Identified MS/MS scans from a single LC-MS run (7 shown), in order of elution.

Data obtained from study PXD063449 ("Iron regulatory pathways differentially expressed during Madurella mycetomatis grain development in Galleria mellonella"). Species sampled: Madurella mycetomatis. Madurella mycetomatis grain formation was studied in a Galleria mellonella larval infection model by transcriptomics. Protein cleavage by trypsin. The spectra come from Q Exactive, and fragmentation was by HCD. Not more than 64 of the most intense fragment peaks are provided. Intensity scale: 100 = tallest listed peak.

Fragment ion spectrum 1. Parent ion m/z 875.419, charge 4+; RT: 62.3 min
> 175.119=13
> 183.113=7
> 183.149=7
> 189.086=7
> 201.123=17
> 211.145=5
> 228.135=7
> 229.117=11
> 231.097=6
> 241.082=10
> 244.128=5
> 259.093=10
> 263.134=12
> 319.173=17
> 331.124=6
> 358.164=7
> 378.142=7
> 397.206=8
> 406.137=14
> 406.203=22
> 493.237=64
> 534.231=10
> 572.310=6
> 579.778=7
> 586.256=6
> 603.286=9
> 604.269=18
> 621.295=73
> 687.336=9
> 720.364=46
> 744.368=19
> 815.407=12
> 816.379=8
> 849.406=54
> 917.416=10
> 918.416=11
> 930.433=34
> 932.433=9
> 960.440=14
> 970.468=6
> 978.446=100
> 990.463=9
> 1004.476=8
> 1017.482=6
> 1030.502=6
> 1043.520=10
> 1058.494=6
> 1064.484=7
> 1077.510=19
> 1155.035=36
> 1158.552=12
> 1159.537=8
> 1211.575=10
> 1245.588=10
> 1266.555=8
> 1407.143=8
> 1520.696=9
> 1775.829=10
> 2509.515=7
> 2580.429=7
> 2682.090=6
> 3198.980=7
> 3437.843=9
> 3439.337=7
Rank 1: STGC(cam)KPIADIDSFTEDKLGSADLVEEVQSSGSR
Probability correct: 99%
Other candidates: nothing close
Marked peaks:
> 175.119=13 [y1]
> 183.113=7 [unassigned]
> 183.149=7 [internal PI-CO]
> 189.086=7 [b2]
> 201.123=17 [internal DI-CO]
> 211.145=5 [internal PI]
> 228.135=7 [internal VQ]
> 229.117=11 [internal DI]
> 231.097=6 [internal TE]
> 241.082=10 [internal EE-H2O]
> 244.128=5 [internal DK]
> 259.093=10 [internal EE]
> 263.134=12 [unassigned]
> 319.173=17 [y3]
> 331.124=6 [internal GSAD]
> 358.164=7 [internal VEE]
> 378.142=7 [a4]
> 397.206=8 [internal PIAD]
> 406.137=14 [b4]
> 406.203=22 [y4]
> 493.237=64 [y5]
> 534.231=10 [b5]
> 572.310=6 [unassigned]
> 579.778=7 [b11++]
> 586.256=6 [unassigned]
> 603.286=9 [y6-H2O]
> 604.269=18 [y6-NH3]
> 621.295=73 [y6]
> 687.336=9 [unassigned]
> 720.364=46 [y7]
> 744.368=19 [b7]
> 815.407=12 [b8]
> 816.379=8 [unassigned]
> 849.406=54 [y8]
> 917.416=10 [unassigned]
> 918.416=11 [unassigned]
> 930.433=34 [b9]
> 932.433=9 [unassigned]
> 960.440=14 [y9-H2O]
> 970.468=6 [unassigned]
> 978.446=100 [y9]
> 990.463=9 [unassigned]
> 1004.476=8 [unassigned]
> 1017.482=6 [unassigned]
> 1030.502=6 [unassigned]
> 1043.520=10 [b10]
> 1058.494=6 [unassigned]
> 1064.484=7 [unassigned]
> 1077.510=19 [y10]
> 1155.035=36 [b22++]
> 1158.552=12 [b11]
> 1159.537=8 [unassigned]
> 1211.575=10 [b23++]
> 1245.588=10 [b12]
> 1266.555=8 [unassigned]
> 1407.143=8 [unassigned]
> 1520.696=9 [y15]
> 1775.829=10 [unassigned]
> 2509.515=7 [unassigned]
> 2580.429=7 [unassigned]
> 2682.090=6 [unassigned]
> 3198.980=7 [unassigned]
> 3437.843=9 [unassigned]
> 3439.337=7 [unassigned]

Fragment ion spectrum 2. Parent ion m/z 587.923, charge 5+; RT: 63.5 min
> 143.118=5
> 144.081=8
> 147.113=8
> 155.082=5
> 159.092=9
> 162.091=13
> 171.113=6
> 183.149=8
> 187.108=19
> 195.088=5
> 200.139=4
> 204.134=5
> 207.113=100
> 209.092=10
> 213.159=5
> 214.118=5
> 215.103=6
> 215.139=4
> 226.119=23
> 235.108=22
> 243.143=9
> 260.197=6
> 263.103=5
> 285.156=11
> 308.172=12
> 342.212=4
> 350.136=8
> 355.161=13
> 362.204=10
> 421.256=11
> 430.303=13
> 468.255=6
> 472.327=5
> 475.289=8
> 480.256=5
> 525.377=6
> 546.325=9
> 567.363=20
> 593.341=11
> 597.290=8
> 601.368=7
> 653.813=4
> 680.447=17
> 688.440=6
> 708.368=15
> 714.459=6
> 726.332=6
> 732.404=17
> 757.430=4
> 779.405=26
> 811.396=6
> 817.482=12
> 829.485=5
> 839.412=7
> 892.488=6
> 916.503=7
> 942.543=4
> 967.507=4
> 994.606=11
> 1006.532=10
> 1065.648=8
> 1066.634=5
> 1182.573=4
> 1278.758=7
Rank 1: SFDVNKPGAEIEELKGGVAGGSILHGLLK
Probability correct: 90%
Other candidates: nothing close
Marked peaks:
> 143.118=5 [unassigned]
> 144.081=8 [unassigned]
> 147.113=8 [y1]
> 155.082=5 [unassigned]
> 159.092=9 [unassigned]
> 162.091=13 [unassigned]
> 171.113=6 [unassigned]
> 183.149=8 [unassigned]
> 187.108=19 [unassigned]
> 195.088=5 [unassigned]
> 200.139=4 [unassigned]
> 204.134=5 [unassigned]
> 207.113=100 [a2]
> 209.092=10 [unassigned]
> 213.159=5 [unassigned]
> 214.118=5 [internal GGV]
> 215.103=6 [unassigned]
> 215.139=4 [unassigned]
> 226.119=23 [internal PGA]
> 235.108=22 [b2]
> 243.143=9 [internal KGG]
> 260.197=6 [y2]
> 263.103=5 [unassigned]
> 285.156=11 [internal GGVA]
> 308.172=12 [internal LHG]
> 342.212=4 [internal VNK]
> 350.136=8 [b3]
> 355.161=13 [internal PGAE]
> 362.204=10 [unassigned]
> 421.256=11 [internal ILHG]
> 430.303=13 [y4]
> 468.255=6 [unassigned]
> 472.327=5 [unassigned]
> 475.289=8 [unassigned]
> 480.256=5 [unassigned]
> 525.377=6 [unassigned]
> 546.325=9 [unassigned]
> 567.363=20 [y5]
> 593.341=11 [y18+++]
> 597.290=8 [internal PGAEIE]
> 601.368=7 [unassigned]
> 653.813=4 [unassigned]
> 680.447=17 [y6]
> 688.440=6 [unassigned]
> 708.368=15 [unassigned]
> 714.459=6 [unassigned]
> 726.332=6 [unassigned]
> 732.404=17 [unassigned]
> 757.430=4 [unassigned]
> 779.405=26 [unassigned]
> 811.396=6 [unassigned]
> 817.482=12 [unassigned]
> 829.485=5 [unassigned]
> 839.412=7 [unassigned]
> 892.488=6 [unassigned]
> 916.503=7 [unassigned]
> 942.543=4 [unassigned]
> 967.507=4 [unassigned]
> 994.606=11 [y10]
> 1006.532=10 [unassigned]
> 1065.648=8 [y11]
> 1066.634=5 [unassigned]
> 1182.573=4 [unassigned]
> 1278.758=7 [y14]
Likely co-fragmented peptide: KIVIAYEPIWAIGTGK, 3+, precursor 587.01. Ions: y2 at 204.134; y4 at 362.204; y5 at 475.289; b5 at 525.377; y6 at 546.325; b6 at 688.440; y7 at 732.404; b7 at 817.482; y9 at 942.543

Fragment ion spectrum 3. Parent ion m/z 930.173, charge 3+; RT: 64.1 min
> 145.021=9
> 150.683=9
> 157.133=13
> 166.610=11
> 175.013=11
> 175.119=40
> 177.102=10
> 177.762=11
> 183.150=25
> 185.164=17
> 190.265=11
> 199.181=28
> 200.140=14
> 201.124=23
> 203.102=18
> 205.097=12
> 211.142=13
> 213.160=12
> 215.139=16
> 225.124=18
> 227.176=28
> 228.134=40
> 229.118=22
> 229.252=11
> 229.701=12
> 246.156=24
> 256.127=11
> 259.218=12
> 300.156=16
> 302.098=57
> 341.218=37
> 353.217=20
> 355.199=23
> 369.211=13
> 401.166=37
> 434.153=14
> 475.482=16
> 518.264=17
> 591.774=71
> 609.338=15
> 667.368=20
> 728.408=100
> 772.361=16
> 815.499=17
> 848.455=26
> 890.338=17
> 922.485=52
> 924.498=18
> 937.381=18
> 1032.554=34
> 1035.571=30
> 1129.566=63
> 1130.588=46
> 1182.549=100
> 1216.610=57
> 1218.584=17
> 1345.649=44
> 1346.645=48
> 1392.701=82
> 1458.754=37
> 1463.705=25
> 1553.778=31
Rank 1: LLNLDPEKVNVFGGSVAIGHPLGASGAR
Probability correct: 90%
Other candidates: nothing close
Marked peaks:
> 145.021=9 [unassigned]
> 150.683=9 [unassigned]
> 157.133=13 [unassigned]
> 166.610=11 [unassigned]
> 175.013=11 [unassigned]
> 175.119=40 [y1]
> 177.102=10 [unassigned]
> 177.762=11 [unassigned]
> 183.150=25 [unassigned]
> 185.164=17 [unassigned]
> 190.265=11 [unassigned]
> 199.181=28 [a2]
> 200.140=14 [unassigned]
> 201.124=23 [unassigned]
> 203.102=18 [unassigned]
> 205.097=12 [unassigned]
> 211.142=13 [unassigned]
> 213.160=12 [unassigned]
> 215.139=16 [unassigned]
> 225.124=18 [unassigned]
> 227.176=28 [b2]
> 228.134=40 [unassigned]
> 229.118=22 [unassigned]
> 229.252=11 [unassigned]
> 229.701=12 [unassigned]
> 246.156=24 [y2]
> 256.127=11 [unassigned]
> 259.218=12 [unassigned]
> 300.156=16 [unassigned]
> 302.098=57 [unassigned]
> 341.218=37 [b3]
> 353.217=20 [unassigned]
> 355.199=23 [internal PEK]
> 369.211=13 [unassigned]
> 401.166=37 [unassigned]
> 434.153=14 [unassigned]
> 475.482=16 [unassigned]
> 518.264=17 [y6]
> 591.774=71 [unassigned]
> 609.338=15 [unassigned]
> 667.368=20 [unassigned]
> 728.408=100 [y8]
> 772.361=16 [unassigned]
> 815.499=17 [unassigned]
> 848.455=26 [unassigned]
> 890.338=17 [unassigned]
> 922.485=52 [y10]
> 924.498=18 [precursor-NH3+++]
> 937.381=18 [unassigned]
> 1032.554=34 [unassigned]
> 1035.571=30 [y11]
> 1129.566=63 [unassigned]
> 1130.588=46 [unassigned]
> 1182.549=100 [unassigned]
> 1216.610=57 [unassigned]
> 1218.584=17 [unassigned]
> 1345.649=44 [unassigned]
> 1346.645=48 [unassigned]
> 1392.701=82 [unassigned]
> 1458.754=37 [unassigned]
> 1463.705=25 [unassigned]
> 1553.778=31 [unassigned]

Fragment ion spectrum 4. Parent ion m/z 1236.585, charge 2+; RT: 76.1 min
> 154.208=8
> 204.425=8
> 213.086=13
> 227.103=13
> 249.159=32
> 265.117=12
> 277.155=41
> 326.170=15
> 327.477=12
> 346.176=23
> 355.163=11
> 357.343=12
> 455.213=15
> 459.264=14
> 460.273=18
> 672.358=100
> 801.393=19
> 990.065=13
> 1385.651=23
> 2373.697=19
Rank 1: LYVTYFEGNPEMNLEPDLEAK
Probability correct: 90%
Other candidates: nothing close
Marked peaks:
> 154.208=8 [unassigned]
> 204.425=8 [unassigned]
> 213.086=13 [internal PD]
> 227.103=13 [internal PE]
> 249.159=32 [a2]
> 265.117=12 [internal TY]
> 277.155=41 [b2]
> 326.170=15 [internal PDL]
> 327.477=12 [unassigned]
> 346.176=23 [unassigned]
> 355.163=11 [unassigned]
> 357.343=12 [unassigned]
> 455.213=15 [internal LEPD]
> 459.264=14 [unassigned]
> 460.273=18 [y4]
> 672.358=100 [y6]
> 801.393=19 [y7]
> 990.065=13 [unassigned]
> 1385.651=23 [y12]
> 2373.697=19 [unassigned]

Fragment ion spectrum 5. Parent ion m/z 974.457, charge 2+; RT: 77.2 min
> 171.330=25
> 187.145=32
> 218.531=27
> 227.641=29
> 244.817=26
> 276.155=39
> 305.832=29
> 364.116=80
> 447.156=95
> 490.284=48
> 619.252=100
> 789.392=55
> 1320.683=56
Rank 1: TDM(ox)TYPAGFMDVITIEK
Probability correct: 90%
Other candidates: nothing close
Marked peaks:
> 171.330=25 [unassigned]
> 187.145=32 [unassigned]
> 218.531=27 [unassigned]
> 227.641=29 [unassigned]
> 244.817=26 [unassigned]
> 276.155=39 [y2]
> 305.832=29 [unassigned]
> 364.116=80 [b3]
> 447.156=95 [b4-H2O]
> 490.284=48 [y4]
> 619.252=100 [internal PAGFMD]
> 789.392=55 [unassigned]
> 1320.683=56 [y12]

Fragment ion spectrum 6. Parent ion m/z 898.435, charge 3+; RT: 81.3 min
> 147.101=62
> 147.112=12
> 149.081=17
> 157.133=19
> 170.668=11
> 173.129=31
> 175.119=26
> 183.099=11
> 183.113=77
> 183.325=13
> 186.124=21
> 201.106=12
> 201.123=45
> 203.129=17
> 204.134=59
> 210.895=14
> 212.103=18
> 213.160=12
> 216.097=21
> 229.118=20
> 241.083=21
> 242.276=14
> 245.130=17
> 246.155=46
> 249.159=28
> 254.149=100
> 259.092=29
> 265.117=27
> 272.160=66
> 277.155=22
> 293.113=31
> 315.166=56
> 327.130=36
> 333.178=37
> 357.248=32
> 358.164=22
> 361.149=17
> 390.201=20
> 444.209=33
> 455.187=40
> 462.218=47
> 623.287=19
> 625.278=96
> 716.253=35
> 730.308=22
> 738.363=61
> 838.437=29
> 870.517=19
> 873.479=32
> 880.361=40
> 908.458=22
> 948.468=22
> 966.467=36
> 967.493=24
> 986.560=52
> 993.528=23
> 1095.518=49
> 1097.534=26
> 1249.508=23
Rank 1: LSAIYGGTYMLNTNVEEVIYEEGK
Probability correct: 90%
Other candidates: nothing close
Marked peaks:
> 147.101=62 [unassigned]
> 147.112=12 [y1]
> 149.081=17 [unassigned]
> 157.133=19 [unassigned]
> 170.668=11 [unassigned]
> 173.129=31 [a2]
> 175.119=26 [unassigned]
> 183.099=11 [unassigned]
> 183.113=77 [b2-H2O]
> 183.325=13 [unassigned]
> 186.124=21 [y2-H2O]
> 201.106=12 [unassigned]
> 201.123=45 [b2]
> 203.129=17 [unassigned]
> 204.134=59 [y2]
> 210.895=14 [unassigned]
> 212.103=18 [unassigned]
> 213.160=12 [internal VI]
> 216.097=21 [internal NT]
> 229.118=20 [internal VE]
> 241.083=21 [internal EE-H2O]
> 242.276=14 [unassigned]
> 245.130=17 [internal ML]
> 246.155=46 [unassigned]
> 249.159=28 [internal IY-CO]
> 254.149=100 [b3-H2O]
> 259.092=29 [internal EE]
> 265.117=27 [internal TY]
> 272.160=66 [b3]
> 277.155=22 [internal IY]
> 293.113=31 [internal YE]
> 315.166=56 [y3-H2O]
> 327.130=36 [unassigned]
> 333.178=37 [y3]
> 357.248=32 [unassigned]
> 358.164=22 [unassigned]
> 361.149=17 [unassigned]
> 390.201=20 [unassigned]
> 444.209=33 [y4-H2O]
> 455.187=40 [unassigned]
> 462.218=47 [y4]
> 623.287=19 [unassigned]
> 625.278=96 [y5]
> 716.253=35 [unassigned]
> 730.308=22 [unassigned]
> 738.363=61 [y6]
> 838.437=29 [unassigned]
> 870.517=19 [unassigned]
> 873.479=32 [unassigned]
> 880.361=40 [unassigned]
> 908.458=22 [b9-H2O]
> 948.468=22 [y8-H2O]
> 966.467=36 [y8]
> 967.493=24 [unassigned]
> 986.560=52 [unassigned]
> 993.528=23 [unassigned]
> 1095.518=49 [y9]
> 1097.534=26 [unassigned]
> 1249.508=23 [unassigned]

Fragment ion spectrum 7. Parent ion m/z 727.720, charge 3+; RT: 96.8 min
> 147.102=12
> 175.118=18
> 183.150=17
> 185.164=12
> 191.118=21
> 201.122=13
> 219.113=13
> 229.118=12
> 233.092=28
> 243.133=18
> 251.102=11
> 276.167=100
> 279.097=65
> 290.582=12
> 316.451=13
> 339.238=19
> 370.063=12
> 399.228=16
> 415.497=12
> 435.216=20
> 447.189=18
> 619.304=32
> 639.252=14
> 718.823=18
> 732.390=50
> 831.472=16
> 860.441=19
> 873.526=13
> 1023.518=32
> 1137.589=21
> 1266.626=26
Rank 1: YDVSIPLKELYQLVEDTR
Probability correct: 90%
Other candidates: nothing close
Marked peaks:
> 147.102=12 [unassigned]
> 175.118=18 [y1]
> 183.150=17 [unassigned]
> 185.164=12 [unassigned]
> 191.118=21 [unassigned]
> 201.122=13 [internal SI]
> 219.113=13 [unassigned]
> 229.118=12 [internal VE]
> 233.092=28 [unassigned]
> 243.133=18 [internal EL]
> 251.102=11 [a2]
> 276.167=100 [y2]
> 279.097=65 [b2]
> 290.582=12 [unassigned]
> 316.451=13 [unassigned]
> 339.238=19 [internal PLK]
> 370.063=12 [unassigned]
> 399.228=16 [unassigned]
> 415.497=12 [unassigned]
> 435.216=20 [unassigned]
> 447.189=18 [b4-H2O]
> 619.304=32 [y5]
> 639.252=14 [unassigned]
> 718.823=18 [unassigned]
> 732.390=50 [y6]
> 831.472=16 [b14++]
> 860.441=19 [y7]
> 873.526=13 [unassigned]
> 1023.518=32 [y8]
> 1137.589=21 [unassigned]
> 1266.626=26 [unassigned]